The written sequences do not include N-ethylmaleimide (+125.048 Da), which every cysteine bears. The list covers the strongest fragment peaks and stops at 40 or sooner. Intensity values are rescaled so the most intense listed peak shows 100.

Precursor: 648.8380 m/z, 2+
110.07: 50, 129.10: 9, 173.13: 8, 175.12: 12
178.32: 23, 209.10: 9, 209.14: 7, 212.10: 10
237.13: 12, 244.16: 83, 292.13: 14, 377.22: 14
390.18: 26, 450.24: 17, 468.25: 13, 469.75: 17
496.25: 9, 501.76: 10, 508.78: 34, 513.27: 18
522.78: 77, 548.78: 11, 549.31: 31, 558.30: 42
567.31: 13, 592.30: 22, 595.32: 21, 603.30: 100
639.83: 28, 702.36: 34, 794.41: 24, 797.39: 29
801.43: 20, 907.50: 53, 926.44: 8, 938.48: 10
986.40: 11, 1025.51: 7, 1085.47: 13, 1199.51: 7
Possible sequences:
- LSASHVAQIHAY (confidence 0.99)
Formula: C58H89N17O17 | Error: -0.6 ppm | Species: Rhodotorula toruloides | Order not shown by the fragments: A7-Q8
Matched peaks:
* 110.07 = immonium H
* 173.13 = a2
* 209.10 = int. HA
* 209.14 = int. HV-CO
* 237.13 = int. HV
* 244.16 = a3
* 390.18 = y3
* 450.24 = int. AQIH
* 468.25 = a5
* 469.75 = y8 2+
* 496.25 = b5
* 513.27 = y9 2+
* 522.78 = b10 2+
* 548.78 = y10 2+
* 558.30 = b11 2+
* 592.30 = y11 2+
* 595.32 = b6
* 639.83 = precursor-H2O 2+
* 702.36 = y6
* 794.41 = b8
* 801.43 = y7
* 907.50 = b9
* 938.48 = y8
* 1025.51 = y9

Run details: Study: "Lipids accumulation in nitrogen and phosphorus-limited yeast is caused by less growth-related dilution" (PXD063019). Organisms in this study: Yarrowia lipolytica and Rhodotorula toruloides. The sample: strain: IFO0880; material: cells; method: label-free data-dependent acquisition, Orbitrap Fusion Lumos. Cleavage enzyme: trypsin. The technique used to fragment the peptides was HCD.